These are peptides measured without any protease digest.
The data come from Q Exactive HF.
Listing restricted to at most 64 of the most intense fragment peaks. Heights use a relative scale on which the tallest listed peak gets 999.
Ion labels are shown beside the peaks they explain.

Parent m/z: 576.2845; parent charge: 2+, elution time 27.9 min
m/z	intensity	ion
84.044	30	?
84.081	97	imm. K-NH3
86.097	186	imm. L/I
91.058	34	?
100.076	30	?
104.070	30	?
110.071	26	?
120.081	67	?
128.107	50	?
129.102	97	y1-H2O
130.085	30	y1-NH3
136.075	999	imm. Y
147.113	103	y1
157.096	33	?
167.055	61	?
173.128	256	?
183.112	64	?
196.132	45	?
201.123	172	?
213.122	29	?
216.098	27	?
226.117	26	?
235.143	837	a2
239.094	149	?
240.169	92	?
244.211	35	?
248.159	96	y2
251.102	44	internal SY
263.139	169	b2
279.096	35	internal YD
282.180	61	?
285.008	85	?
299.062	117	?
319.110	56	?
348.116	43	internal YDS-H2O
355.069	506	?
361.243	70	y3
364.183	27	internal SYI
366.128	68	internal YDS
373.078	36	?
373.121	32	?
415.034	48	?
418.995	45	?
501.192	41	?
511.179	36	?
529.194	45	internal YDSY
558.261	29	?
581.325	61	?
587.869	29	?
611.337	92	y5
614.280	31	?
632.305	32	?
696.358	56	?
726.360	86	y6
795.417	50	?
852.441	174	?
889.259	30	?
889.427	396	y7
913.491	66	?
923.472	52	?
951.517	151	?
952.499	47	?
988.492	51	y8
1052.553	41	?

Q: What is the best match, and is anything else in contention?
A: YVYDSYITK - 0.99